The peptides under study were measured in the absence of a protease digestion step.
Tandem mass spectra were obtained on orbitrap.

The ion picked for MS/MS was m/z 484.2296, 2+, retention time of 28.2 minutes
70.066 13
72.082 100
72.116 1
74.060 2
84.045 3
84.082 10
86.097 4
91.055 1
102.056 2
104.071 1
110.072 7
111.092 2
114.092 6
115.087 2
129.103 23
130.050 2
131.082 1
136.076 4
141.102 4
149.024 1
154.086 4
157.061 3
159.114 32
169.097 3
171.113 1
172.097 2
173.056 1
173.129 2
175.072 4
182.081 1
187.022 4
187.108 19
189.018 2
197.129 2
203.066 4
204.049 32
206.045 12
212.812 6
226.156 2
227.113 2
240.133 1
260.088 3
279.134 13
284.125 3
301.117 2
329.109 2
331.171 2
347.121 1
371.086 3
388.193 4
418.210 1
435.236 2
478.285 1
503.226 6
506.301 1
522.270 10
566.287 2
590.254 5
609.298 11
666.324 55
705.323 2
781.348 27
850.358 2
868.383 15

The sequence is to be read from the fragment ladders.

The neutral mass is 966.445 Da for the 2+ precursor at m/z 484.2296.

In the y series, reading runs from the C-terminus and begins at water plus a proton (19.018):
y1 182.081: +163.063 = Y
y2 279.134: +97.053 = P
y3 435.236: +156.102 = R
y4 522.270: +87.034 = S
y5 609.298: +87.028 = S
y6 666.324: +57.026 = G
y7 781.348: +115.024 = D
y8 868.383: +87.035 = S
Going from the last y ion to the whole peptide (MH+): 99.07 = V

With a calculated mass of 966.441 Da, VSDGSSRPY is the matched peptide.

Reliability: near certain
Ions assigned: 70.066 = P immonium | 72.082 = V immonium | 136.076 = Y immonium | 157.061 = int. SS-H2O | 159.114 = a(2) | 169.097 = b(2)-H2O | 173.056 = int. DG | 175.072 = int. SS | 182.081 = y(1) | 187.108 = b(2) | 203.066 = int. SD | 260.088 = int. SDG | 279.134 = y(2) | 284.125 = b(3)-H2O | 331.171 = int. SSR | 347.121 = int. SDGS | 388.193 = int. GSSR | 418.210 = y(3)-NH3 | 435.236 = y(3) | 522.270 = y(4) | 609.298 = y(5) | 666.324 = y(6) | 781.348 = y(7) | 868.383 = y(8)